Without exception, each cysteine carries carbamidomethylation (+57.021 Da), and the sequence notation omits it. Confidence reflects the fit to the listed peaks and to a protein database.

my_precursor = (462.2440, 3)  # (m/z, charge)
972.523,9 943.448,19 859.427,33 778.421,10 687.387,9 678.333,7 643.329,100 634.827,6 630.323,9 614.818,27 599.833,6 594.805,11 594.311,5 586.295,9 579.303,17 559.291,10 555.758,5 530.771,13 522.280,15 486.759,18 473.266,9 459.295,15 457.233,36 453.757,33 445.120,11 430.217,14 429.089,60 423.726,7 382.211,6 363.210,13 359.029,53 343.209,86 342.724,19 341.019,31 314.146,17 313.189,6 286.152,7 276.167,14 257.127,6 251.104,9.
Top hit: VGANALGDKTDPAR
Confidence: 0.99
PTMs: none
Chemical formula: C57H97N19O21
Mass error: -0.3 ppm
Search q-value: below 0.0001
Source protein: Uncharacterized protein (MXAN_1705, Q1DBL7)
Location: 319-332
Protein's organism: Myxococcus xanthus
Order not fixed by the main ion series: G7-D8, T10-D11, P12-R14
Peak labels:
972.523,9[y9] 943.448,19[unknown] 859.427,33[y8] 778.421,10[unknown] 687.387,9[y6] 678.333,7[unknown] 643.329,100[y13²⁺] 634.827,6[unknown] 630.323,9[unknown] 614.818,27[y12²⁺] 599.833,6[unknown] 594.805,11[unknown] 594.311,5[unknown] 586.295,9[unknown] 579.303,17[y11²⁺] 559.291,10[y5] 555.758,5[unknown] 530.771,13[unknown] 522.280,15[y10²⁺] 486.759,18[y9²⁺] 473.266,9[unknown] 459.295,15[unknown] 457.233,36[unknown] 453.757,33[unknown] 445.120,11[unknown] 430.217,14[y8²⁺] 429.089,60[unknown] 423.726,7[unknown] 382.211,6[unknown] 363.210,13[unknown] 359.029,53[unknown] 343.209,86[y3] 342.724,19[unknown] 341.019,31[unknown] 314.146,17[int(GANA)] 313.189,6[unknown] 286.152,7[unknown] 276.167,14[unknown] 257.127,6[int(ANA)] 251.104,9[unknown].

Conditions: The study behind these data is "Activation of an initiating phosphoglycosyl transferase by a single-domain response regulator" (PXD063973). Taxonomy: Myxococcus xanthus DK 1622. The study asks how the phosphorylated single-domain response regulator EpsW activates exopolysaccharide biosynthesis in Myxococcus xanthus. It compares whole-cell proteomes of an epsW deletion mutant and wild type, and uses MiniTurbo proximity labelling (mTurbo-EpsW versus an sfGFP-mTurbo control) in wild type, difE and difD difG mutant backgrounds to find EpsW interaction partners. Experimental condition: strain: DK1622 background; material: cells. Protein digestion was performed with trypsin. Mass spectrometer: Orbitrap Exploris 480. Fragmentation method: HCD.